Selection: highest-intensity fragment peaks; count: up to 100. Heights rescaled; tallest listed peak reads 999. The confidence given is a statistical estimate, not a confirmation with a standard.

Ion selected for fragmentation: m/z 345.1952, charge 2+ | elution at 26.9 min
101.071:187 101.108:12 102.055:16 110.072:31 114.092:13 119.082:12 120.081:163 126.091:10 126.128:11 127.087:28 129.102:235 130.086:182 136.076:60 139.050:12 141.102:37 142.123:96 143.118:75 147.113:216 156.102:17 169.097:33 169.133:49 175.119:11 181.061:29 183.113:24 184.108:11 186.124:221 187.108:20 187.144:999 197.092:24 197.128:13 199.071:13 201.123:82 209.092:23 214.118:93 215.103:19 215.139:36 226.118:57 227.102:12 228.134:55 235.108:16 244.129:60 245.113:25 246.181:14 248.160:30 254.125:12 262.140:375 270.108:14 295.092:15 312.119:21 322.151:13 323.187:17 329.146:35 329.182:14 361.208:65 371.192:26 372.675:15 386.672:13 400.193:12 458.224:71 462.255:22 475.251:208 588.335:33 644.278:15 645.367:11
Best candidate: ITGGDVK, probability 85%
Calculated mass: 688.3756 Da | Share of listed intensity explained: 49% | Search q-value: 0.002 | Species: Equus caballus | Measured neutral mass: 688.376 Da | Peptide ends: one end was not made by the enzyme | Order not fixed by the main ion series: I1-T2
Fragment matches: 101.108 immonium K | 129.102 y1-H2O | 130.086 y1-NH3 | 147.113 y1 | 187.108 internal-DV-CO | 187.144 a2 | 197.128 b2-H2O | 215.103 internal-DV | 215.139 b2 | 246.181 y2 | 329.146 internal-GGDV | 329.182 b4 | 361.208 y3 | 458.224 y5-NH3 | 475.251 y5

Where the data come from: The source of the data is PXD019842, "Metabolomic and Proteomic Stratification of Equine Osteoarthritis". The sample was obtained from Equus caballus. The sample: material: synovial fluid; extract: ProteoMiner depleted. Proteins were subjected to digestion with trypsin. Instrument used: Q Exactive.